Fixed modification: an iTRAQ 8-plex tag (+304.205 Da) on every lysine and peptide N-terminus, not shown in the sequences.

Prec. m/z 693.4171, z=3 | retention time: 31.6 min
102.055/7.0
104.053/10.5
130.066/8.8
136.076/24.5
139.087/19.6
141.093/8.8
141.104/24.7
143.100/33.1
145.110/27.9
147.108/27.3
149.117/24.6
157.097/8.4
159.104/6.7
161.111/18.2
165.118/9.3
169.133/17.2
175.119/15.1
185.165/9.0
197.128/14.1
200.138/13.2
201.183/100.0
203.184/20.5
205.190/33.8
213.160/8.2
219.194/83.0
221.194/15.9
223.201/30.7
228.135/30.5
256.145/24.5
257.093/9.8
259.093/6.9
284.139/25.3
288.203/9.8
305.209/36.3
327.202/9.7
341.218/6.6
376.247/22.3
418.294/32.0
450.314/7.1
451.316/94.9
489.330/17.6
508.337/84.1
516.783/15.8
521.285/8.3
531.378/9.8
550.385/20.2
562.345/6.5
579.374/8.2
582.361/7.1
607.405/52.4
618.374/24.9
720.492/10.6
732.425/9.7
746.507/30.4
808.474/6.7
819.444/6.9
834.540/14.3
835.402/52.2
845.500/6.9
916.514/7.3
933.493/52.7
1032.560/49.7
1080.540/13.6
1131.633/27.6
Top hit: ALENSNVVINLVGK
Reliability: very high, 99%
Mods: only the fixed ones
Molecular formula: C78[13C]14H160N24[15N]2O27
Theoretical neutral mass: 2077.2357 Da
Mass error: -3.0 ppm
Cleavages seen: 13 of 13
From protein: NADH dehydrogenase [ubiquinone] 1 alpha subcomplex subunit 9, mitochondrial (A0A3Q1EFK6)
Taxon: Acanthochromis polyacanthus
Neutral mass: 2077.229 Da
Ion assignments: 451.316 [y1+], 508.337 [y2+], 607.405 [y3+], 720.492 [y4+], 834.540 [y5+], 376.247 [b1+], 489.330 [b2+], 618.374 [b3+], 732.425 [b4+], 819.444 [b5+], 933.493 [b6+], 1032.560 [b7+], 1131.633 [b8+], 327.202 [int(VIN)], 341.218 [int(INL)], 102.055 [imm(E)], 305.209 [intact tag]

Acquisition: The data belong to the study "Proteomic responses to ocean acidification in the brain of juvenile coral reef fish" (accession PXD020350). This one is from Acanthochromis polyacanthus. Experimental condition: material: whole brain; time: juvenile, 5 weeks old; extract: protein, tryptic peptides, SCX fractionated; mixed channels: control and elevated CO2 (short-term, long-term, inter-generational) for sensitive and tolerant parental phenotypes. Enzyme used for proteolysis: trypsin. For these measurements the instrument was Q Exactive HF.